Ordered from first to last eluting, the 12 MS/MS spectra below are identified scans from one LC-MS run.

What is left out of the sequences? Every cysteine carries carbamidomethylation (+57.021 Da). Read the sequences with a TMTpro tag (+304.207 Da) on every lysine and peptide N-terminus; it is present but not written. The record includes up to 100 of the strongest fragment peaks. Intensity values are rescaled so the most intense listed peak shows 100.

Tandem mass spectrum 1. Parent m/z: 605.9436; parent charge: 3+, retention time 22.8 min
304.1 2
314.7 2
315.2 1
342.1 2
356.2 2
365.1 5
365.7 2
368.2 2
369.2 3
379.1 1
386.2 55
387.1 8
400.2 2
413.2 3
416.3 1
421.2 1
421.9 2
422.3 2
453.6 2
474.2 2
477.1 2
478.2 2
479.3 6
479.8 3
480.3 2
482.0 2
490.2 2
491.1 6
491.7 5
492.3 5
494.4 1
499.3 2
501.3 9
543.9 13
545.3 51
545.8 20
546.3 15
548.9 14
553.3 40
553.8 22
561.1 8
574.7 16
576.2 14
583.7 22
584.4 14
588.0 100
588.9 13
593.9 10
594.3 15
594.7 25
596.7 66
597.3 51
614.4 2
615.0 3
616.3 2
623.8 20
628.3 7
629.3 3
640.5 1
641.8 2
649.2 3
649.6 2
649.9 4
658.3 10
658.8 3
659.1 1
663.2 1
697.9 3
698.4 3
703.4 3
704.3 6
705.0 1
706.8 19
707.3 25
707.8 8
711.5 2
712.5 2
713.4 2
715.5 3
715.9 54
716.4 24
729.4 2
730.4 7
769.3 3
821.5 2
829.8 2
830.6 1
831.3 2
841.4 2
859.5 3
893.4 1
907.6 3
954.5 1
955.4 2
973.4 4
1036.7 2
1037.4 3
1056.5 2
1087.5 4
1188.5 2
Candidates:
1. ADHTNNENDDPNR, 0.99
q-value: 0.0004
From protein: Glutamyl-tRNA reductase (hemA, A0A291QDA0)
Explained peaks: y3 +PNR 386.2; y4 +D 501.3; y6 +ND 730.4; y7 +E 859.5; y8 +N 973.4; y9 +N 1087.5; y10 +T 1188.5; y10 2+ 594.7; b2 +AD 491.1; b3 +H 628.3; b6 2+ +TNN 479.3; b7 2+ +E 543.9; b9 2+ +ND 658.3; b10 2+ +D 715.9; y3-NH3 369.2; b10-H2O 2+ 706.8; y3 13C 387.1; b3 13C 629.3

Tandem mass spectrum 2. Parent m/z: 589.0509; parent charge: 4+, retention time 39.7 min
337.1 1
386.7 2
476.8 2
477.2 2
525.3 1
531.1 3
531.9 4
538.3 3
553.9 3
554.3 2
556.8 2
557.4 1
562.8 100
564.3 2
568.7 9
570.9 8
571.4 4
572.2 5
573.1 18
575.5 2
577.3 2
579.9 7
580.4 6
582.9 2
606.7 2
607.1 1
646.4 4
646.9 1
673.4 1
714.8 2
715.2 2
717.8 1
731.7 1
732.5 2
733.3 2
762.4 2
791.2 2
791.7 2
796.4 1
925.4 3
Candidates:
1. NANSAYHDSVAM(ox)PHSK, 0.90
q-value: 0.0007
From protein: Small ribosomal subunit protein uS8 (rpsH, A0A291QE98)
Explained peaks: y2 +SK 538.3; y4 2+ +PH 386.7; y9 2+ 646.4; y10 2+ +H 714.8; b5 762.4; b6 +Y 925.4; b7 2+ +H 531.9; y8-H2O 2+ 579.9

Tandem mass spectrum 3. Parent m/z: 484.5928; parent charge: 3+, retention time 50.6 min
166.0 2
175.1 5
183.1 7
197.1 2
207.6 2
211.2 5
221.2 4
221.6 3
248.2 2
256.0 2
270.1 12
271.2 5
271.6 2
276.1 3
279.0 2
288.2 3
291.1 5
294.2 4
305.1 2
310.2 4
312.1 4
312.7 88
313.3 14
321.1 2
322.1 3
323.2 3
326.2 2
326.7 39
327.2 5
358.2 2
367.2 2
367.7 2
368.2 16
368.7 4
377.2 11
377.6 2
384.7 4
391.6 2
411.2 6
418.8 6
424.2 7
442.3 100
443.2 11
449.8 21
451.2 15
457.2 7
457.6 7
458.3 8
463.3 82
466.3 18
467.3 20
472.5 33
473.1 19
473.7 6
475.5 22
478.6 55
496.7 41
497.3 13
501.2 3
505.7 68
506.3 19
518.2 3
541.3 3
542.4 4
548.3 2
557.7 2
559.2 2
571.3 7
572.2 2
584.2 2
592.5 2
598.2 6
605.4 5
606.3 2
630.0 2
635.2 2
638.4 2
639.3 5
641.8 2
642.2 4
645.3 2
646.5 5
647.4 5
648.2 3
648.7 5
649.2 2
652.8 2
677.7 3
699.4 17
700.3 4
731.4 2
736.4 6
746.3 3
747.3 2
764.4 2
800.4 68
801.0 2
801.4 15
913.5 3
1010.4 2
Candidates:
1. HPLTTFM(ox)ER, 0.99
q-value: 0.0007
From protein: Phenylalanine--tRNA ligase alpha subunit (pheS, A0A291Q3S0)
Explained peaks: y1 +R 175.1; y3 +M(ox)E 451.2; y4 +F 598.2; y5 +T 699.4; y6 +T 800.4; y7 +L 913.5; y7 2+ 457.2; y8 +P 1010.4; y8 2+ 505.7; b1 +H 442.3; b2 2+ +P 270.1; b3 2+ +L 326.7; b4 2+ +T 377.2; b4-H2O 2+ 368.2; precursor-H2O 3+ 478.6; b1 13C 443.2; y5 13C 700.3

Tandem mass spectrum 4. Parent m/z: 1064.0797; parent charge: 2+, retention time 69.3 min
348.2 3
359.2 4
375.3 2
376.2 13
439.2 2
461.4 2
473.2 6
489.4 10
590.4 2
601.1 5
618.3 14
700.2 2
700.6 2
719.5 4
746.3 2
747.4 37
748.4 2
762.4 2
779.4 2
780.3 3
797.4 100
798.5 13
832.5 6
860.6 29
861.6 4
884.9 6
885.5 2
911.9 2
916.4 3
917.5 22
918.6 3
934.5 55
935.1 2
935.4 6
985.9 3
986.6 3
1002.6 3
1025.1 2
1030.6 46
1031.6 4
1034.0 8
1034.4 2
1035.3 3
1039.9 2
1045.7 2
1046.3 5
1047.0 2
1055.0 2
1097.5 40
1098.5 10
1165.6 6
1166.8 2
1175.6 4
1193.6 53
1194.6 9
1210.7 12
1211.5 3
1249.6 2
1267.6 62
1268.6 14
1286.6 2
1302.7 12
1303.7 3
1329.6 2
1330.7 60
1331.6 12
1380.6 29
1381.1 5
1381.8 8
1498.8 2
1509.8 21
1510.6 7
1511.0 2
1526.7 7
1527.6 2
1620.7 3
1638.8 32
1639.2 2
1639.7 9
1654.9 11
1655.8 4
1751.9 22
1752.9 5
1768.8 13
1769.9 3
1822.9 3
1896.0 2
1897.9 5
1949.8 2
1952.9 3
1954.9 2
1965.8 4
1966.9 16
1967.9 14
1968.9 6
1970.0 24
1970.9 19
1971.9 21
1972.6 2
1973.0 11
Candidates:
1. AIEEIGLYHPVQNPSR, 0.99
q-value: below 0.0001
From protein: Small ribosomal subunit protein bS16 (rpsP, A0A291QH74)
Explained peaks: y3 +PSR 359.2; y4 +N 473.2; y5 +Q 601.1; y6 +V 700.2; y7 +P 797.4; y8 +H 934.5; y9 +Y 1097.5; y10 +L 1210.7; y11 +G 1267.6; y12 +I 1380.6; y13 +E 1509.8; y14 +E 1638.8; y15 +I 1751.9; b1 +A 376.2; b2 +I 489.4; b3 +E 618.3; b4 +E 747.4; b5 +I 860.6; b6 +G 917.5; b7 +L 1030.6; b8 +Y 1193.6; b9 +H 1330.7; b11 +PV 1526.7; b12 +Q 1654.9; b13 +N 1768.8; b15 +PS 1952.9; y7-H2O 779.4; y8-H2O 916.4; y11-H2O 1249.6; y14-H2O 1620.7; b8-H2O 1175.6; a1 348.2; a2 461.4; a3 590.4; a4 719.5; a5 832.5; a7 1002.6; a8 1165.6; a9 1302.7; a11 1498.8; precursor-H2O 2+ 1055.0; b4 13C 748.4; y7 13C 798.5; b5 13C 861.6; b6 13C 918.6; b7 13C 1031.6; y9 13C 1098.5; b8 13C 1194.6; y10 13C 1211.5; y11 13C 1268.6; b9 13C 1331.6; b11 13C 1527.6; b12 13C 1655.8; y15 13C 1752.9; b13 13C 1769.9

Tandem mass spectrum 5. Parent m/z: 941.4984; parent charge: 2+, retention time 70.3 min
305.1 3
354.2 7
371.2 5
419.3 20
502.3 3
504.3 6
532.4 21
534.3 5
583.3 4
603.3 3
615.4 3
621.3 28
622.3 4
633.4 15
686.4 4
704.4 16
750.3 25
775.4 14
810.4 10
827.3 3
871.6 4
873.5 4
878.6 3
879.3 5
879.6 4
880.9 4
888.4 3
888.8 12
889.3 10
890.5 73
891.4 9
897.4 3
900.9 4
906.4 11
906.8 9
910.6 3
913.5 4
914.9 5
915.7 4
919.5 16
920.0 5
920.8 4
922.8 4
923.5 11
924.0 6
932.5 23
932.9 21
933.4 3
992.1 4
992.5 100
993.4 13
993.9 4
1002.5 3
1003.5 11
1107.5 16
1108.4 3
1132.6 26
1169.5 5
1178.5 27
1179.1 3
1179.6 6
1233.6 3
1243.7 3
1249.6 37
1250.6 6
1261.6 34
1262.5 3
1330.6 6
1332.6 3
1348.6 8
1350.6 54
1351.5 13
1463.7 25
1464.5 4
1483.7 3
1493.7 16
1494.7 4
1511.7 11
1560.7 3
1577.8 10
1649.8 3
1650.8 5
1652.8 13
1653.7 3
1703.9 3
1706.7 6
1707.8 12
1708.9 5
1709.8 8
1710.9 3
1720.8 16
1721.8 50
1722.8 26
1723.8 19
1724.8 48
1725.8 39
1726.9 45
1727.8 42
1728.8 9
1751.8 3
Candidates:
1. NLTAADLEESYPVR, 0.99
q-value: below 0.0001
Explained peaks: y3 +PVR 371.2; y4 +Y 534.3; y5 +S 621.3; y6 +E 750.3; y8 +LE 992.5; y9 +D 1107.5; y10 +A 1178.5; y11 +A 1249.6; y12 +T 1350.6; y13 +L 1463.7; b1 +N 419.3; b2 +L 532.4; b3 +T 633.4; b4 +A 704.4; b5 +A 775.4; b6 +D 890.5; b7 +L 1003.5; b8 +E 1132.6; b9 +E 1261.6; b10 +S 1348.6; b11 +Y 1511.7; b13 +PV 1707.8; y3-NH3 354.2; y5-H2O 603.3; y12-H2O 1332.6; b3-H2O 615.4; b4-H2O 686.4; b6-NH3 873.5; b9-H2O 1243.7; b10-H2O 1330.6; b11-H2O 1493.7; a2 504.3; a9 1233.6; precursor-H2O 2+ 932.5; y5 13C 622.3; b6 13C 891.4; y8 13C 993.4; y9 13C 1108.4; y11 13C 1250.6; b9 13C 1262.5; y12 13C 1351.5; y13 13C 1464.5; b13 13C 1708.9

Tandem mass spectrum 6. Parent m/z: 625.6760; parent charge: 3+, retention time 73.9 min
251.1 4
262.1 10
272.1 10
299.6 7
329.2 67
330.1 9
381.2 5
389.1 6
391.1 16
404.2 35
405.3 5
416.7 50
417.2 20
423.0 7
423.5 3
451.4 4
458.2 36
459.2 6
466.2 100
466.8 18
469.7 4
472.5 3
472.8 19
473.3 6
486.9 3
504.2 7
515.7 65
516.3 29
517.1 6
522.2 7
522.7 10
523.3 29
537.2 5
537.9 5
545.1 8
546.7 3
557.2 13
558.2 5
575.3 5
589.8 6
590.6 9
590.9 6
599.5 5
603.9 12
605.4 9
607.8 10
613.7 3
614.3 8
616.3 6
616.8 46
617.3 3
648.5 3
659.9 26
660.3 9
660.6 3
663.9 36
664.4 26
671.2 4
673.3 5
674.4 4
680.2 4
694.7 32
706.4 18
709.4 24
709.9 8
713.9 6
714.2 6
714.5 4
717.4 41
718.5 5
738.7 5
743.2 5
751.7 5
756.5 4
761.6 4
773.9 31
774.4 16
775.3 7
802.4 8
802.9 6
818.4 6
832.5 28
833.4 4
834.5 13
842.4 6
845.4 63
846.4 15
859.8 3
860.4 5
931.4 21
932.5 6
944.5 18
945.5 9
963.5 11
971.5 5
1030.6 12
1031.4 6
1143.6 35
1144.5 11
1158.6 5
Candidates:
1. VPPYAVVQCVEGPR, 0.99
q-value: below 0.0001
From protein: Mycothiol-dependent maleylpyruvate isomerase metal-binding domain-containing protein (KY5_3890c, A0A291QBG1)
Explained peaks: y2 +PR 272.1; y3 +G 329.2; y4 +E 458.2; y5 +V 557.2; y6 +C 717.4; y7 +Q 845.4; y8 +V 944.5; y8 2+ 472.8; y9 2+ +V 522.7; b1 +V 404.2; b4 +PPY 761.6; b5 +A 832.5; b6 +V 931.4; b7 +V 1030.6; b7 2+ 515.7; b8 +Q 1158.6; b9 2+ +C 659.9; b10 2+ +V 709.4; b11 2+ +E 773.9; b12 2+ +G 802.4; b1 13C 405.3; y4 13C 459.2; y5 13C 558.2; y6 13C 718.5; b5 13C 833.4; y7 13C 846.4; b6 13C 932.5; y8 13C 945.5; b7 13C 1031.4

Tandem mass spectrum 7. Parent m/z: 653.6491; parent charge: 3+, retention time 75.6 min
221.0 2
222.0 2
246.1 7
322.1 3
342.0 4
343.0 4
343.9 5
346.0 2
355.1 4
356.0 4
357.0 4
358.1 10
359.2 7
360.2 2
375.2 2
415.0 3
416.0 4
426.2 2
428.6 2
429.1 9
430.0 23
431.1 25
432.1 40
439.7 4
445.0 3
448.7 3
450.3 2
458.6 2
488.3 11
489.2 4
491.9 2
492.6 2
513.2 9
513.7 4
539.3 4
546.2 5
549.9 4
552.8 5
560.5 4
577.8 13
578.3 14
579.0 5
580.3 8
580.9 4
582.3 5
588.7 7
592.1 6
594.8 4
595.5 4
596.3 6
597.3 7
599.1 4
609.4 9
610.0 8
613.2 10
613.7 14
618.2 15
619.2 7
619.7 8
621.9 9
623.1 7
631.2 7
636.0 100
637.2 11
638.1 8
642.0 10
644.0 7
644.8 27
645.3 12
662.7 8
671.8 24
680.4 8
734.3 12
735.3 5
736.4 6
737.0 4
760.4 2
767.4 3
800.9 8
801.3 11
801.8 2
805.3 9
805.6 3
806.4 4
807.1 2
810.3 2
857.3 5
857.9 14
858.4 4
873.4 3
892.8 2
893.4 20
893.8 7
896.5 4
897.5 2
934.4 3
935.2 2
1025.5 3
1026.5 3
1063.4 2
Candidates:
1. FEVSEEEADMELAR, 0.90
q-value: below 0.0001
From protein: ADP-ribose pyrophosphatase (KY5_1675c, A0A291Q5C9)
Explained peaks: y2 +AR 246.1; y4 +EL 488.3; y6 +DM 734.3; y7 +A 805.3; y8 +E 934.4; y9 +E 1063.4; b3 +FEV 680.4; b4 +S 767.4; b5 +E 896.5; b6 +E 1025.5; b7 2+ +E 577.8; b8 2+ +A 613.7; b11 2+ +DME 801.3; b12 2+ +L 857.9; b13 2+ +A 893.4; y4 13C 489.2; y6 13C 735.3; b5 13C 897.5

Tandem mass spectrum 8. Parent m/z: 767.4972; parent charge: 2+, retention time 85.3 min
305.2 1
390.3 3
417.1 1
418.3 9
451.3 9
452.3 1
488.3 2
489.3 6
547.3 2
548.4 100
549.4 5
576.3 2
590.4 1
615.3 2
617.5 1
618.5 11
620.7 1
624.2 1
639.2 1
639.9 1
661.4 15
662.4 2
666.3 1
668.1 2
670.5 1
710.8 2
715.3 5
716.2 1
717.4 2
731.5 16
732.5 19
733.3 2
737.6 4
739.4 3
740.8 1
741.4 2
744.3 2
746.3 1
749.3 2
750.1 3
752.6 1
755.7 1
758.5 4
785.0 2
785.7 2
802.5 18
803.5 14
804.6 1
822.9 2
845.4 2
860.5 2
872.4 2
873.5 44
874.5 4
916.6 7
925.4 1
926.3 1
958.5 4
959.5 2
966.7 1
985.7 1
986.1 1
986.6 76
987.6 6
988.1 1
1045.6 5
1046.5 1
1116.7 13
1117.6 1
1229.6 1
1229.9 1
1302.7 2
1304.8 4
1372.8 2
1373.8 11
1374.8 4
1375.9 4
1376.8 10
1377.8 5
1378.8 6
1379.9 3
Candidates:
1. LAELAALPK, 0.99
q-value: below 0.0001
From protein: DNA-binding protein in cluster with Type I restriction-modification system (KY5_2653c, A0A291Q7G7)
Explained peaks: y1 +K 451.3; y2 +P 548.4; y3 +L 661.4; y4 +A 732.5; y5 +A 803.5; y6 +L 916.6; y7 +E 1045.6; y8 +A 1116.7; b1 +L 418.3; b2 +A 489.3; b3 +E 618.5; b4 +L 731.5; b5 +A 802.5; b6 +A 873.5; b7 +L 986.6; a1 390.3; a7 958.5; precursor-H2O 2+ 758.5; y1 13C 452.3; y2 13C 549.4; y3 13C 662.4; y5 13C 804.6; b6 13C 874.5; b7 13C 987.6; y7 13C 1046.5; y8 13C 1117.6

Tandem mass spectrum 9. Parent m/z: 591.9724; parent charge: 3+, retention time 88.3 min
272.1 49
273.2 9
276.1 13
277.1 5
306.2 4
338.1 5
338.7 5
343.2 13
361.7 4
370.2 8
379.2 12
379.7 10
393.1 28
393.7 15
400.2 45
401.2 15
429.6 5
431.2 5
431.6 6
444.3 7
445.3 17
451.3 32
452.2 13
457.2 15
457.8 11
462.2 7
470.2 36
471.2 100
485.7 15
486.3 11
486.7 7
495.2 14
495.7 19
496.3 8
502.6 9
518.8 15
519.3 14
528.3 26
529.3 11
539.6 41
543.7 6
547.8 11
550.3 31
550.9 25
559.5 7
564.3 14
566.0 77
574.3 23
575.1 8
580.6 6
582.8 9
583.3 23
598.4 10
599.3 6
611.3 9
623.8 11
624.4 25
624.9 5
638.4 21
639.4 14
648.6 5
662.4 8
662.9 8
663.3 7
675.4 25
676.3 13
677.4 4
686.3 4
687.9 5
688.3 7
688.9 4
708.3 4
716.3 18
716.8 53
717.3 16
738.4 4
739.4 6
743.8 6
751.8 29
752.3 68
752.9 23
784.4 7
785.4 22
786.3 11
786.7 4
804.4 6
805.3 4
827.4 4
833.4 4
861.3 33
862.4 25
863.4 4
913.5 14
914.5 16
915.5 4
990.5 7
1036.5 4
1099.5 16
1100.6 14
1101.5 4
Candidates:
1. FWFQGEFQGAPR, 0.99
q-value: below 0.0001
From protein: Siderophore biosynthesis non-ribosomal peptide synthetase modules, Bacillibactin synthetase component F (KY5_0911, A0A291Q2I1)
Explained peaks: y2 +PR 272.1; y3 +A 343.2; y4 +G 400.2; y5 +Q 528.3; y6 +F 675.4; y6 2+ 338.1; y7 +E 804.4; y8 +G 861.3; y8 2+ 431.2; y9 2+ +Q 495.2; b2 +FW 638.4; b3 +F 785.4; b4 +Q 913.5; b6 +GE 1099.5; b6 2+ 550.3; b7 2+ +F 623.8; b8 2+ +Q 687.9; b9 2+ +G 716.8; b10 2+ +A 752.3; y4 13C 401.2; y5 13C 529.3; y6 13C 676.3; b3 13C 786.3; y7 13C 805.3; b6 13C 1100.6

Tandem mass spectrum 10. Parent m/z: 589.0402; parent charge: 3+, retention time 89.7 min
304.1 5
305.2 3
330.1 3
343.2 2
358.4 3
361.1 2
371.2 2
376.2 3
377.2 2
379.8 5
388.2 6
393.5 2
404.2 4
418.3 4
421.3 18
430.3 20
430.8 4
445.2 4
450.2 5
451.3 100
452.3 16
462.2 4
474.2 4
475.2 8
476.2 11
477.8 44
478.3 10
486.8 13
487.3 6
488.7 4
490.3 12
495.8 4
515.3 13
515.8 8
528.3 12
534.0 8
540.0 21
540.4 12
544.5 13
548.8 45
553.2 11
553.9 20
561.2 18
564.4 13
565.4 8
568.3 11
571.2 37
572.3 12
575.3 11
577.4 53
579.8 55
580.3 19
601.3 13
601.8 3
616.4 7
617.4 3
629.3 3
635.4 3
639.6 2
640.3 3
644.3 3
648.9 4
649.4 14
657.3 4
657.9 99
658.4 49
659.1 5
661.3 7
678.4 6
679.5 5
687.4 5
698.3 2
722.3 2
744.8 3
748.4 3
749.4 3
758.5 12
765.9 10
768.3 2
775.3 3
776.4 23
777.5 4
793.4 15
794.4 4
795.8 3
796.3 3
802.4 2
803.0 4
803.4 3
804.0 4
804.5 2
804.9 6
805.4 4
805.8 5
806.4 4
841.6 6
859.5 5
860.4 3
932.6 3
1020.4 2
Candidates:
1. VIVAATLDNLK, 0.99
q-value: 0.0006
From protein: DNA-directed RNA polymerase subunit beta' (rpoC, A0ABY3WDV2)
Explained peaks: y1 +K 451.3; y2 +L 564.4; y3 +N 678.4; y4 +D 793.4; y7 2+ +ATL 540.0; y8 2+ +A 575.3; b1 +V 404.2; b3 +IV 616.4; b4 +A 687.4; b5 +A 758.5; b6 +T 859.5; b6 2+ 430.3; b7 2+ +L 486.8; b8 2+ +D 544.5; b9 2+ +N 601.3; b10 2+ +L 657.9; y4-NH3 776.4; b6-H2O 2+ 421.3; b7-H2O 2+ 477.8; y1 13C 452.3; b3 13C 617.4; y4-NH3 13C 777.5; y4 13C 794.4; b6 13C 860.4

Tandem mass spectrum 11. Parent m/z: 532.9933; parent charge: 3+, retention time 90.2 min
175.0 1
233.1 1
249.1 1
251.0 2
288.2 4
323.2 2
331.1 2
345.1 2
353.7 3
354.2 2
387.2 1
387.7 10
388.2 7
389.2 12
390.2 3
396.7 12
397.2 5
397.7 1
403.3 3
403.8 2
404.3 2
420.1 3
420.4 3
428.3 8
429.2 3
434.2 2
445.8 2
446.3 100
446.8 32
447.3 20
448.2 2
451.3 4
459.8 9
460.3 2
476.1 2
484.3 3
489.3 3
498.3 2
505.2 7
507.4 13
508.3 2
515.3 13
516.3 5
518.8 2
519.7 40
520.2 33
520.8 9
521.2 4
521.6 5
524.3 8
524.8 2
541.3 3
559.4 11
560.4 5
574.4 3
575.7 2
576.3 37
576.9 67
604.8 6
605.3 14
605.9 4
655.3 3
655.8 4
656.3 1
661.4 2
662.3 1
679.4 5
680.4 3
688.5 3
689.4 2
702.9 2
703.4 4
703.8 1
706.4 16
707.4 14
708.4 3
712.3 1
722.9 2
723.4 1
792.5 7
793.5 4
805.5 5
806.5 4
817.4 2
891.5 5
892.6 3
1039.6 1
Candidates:
1. TATTLVFLGTIR, 0.99
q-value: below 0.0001
From protein: Exoenzymes regulatory protein AepA in lipid-linked oligosaccharide synthesis cluster (KY5_0439c, A0A291Q1R6)
Explained peaks: y2 +IR 288.2; y3 +T 389.2; y4 +G 446.3; y5 +L 559.4; y6 +F 706.4; y6 2+ 353.7; y7 +V 805.5; y7 2+ 403.3; y8 2+ +L 459.8; b4 679.4; b5 +L 792.5; b5 2+ 396.7; b6 +V 891.5; b7 2+ +F 519.7; b8 2+ +L 576.3; b9 2+ +G 605.3; y4-H2O 428.3; y6-H2O 688.5; y3 13C 390.2; b4 13C 680.4; y6-H2O 13C 689.4; b5 13C 793.5; b6 13C 892.6

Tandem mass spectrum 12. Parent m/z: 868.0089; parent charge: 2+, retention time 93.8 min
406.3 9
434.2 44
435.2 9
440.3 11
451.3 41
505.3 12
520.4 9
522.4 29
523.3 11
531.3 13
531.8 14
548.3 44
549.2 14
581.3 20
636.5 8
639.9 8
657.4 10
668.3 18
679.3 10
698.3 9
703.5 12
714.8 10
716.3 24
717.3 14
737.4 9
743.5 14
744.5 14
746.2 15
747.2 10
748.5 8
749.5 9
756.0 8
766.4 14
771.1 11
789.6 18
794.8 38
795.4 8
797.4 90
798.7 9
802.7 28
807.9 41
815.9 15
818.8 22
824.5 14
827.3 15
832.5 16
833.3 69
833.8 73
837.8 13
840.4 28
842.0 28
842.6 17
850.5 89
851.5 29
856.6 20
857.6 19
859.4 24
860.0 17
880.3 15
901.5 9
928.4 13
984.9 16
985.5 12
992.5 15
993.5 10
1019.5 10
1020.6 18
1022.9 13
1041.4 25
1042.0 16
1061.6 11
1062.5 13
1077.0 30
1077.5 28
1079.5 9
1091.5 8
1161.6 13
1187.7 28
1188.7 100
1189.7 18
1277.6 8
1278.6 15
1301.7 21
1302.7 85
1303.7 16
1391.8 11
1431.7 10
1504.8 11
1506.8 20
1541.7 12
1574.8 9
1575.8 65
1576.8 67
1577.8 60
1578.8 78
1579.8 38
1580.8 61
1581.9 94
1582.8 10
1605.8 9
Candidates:
1. ENPAYLSVVLLGR, 0.90
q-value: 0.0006
From protein: Secreted protein (KY5_5459c, A0A291QG25)
Explained peaks: y7 743.5; y8 +L 856.6; y9 +Y 1019.5; y11 +PA 1187.7; y12 +N 1301.7; b1 +E 434.2; b2 +N 548.3; b4 +PA 716.3; b6 +YL 992.5; b7 +S 1079.5; b9 +VV 1277.6; y4-H2O 440.3; b2-NH3 531.3; b4-H2O 698.3; b7-H2O 1061.6; b7-NH3 1062.5; b8-NH3 1161.6; a1 406.3; a2 520.4; b1 13C 435.2; b2 13C 549.2; b4 13C 717.3; b6 13C 993.5

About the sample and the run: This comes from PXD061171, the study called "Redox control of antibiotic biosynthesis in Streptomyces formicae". Biological source: Streptomyces formicae. Experimental condition: material: whole-cell biomass; medium: SFM agar; time: 5 days growth. Peptides were produced with trypsin as the protease. Instrument and fragmentation method: Orbitrap Eclipse, CID. Fragments were measured at unit resolution, so match them within 0.5 m/z.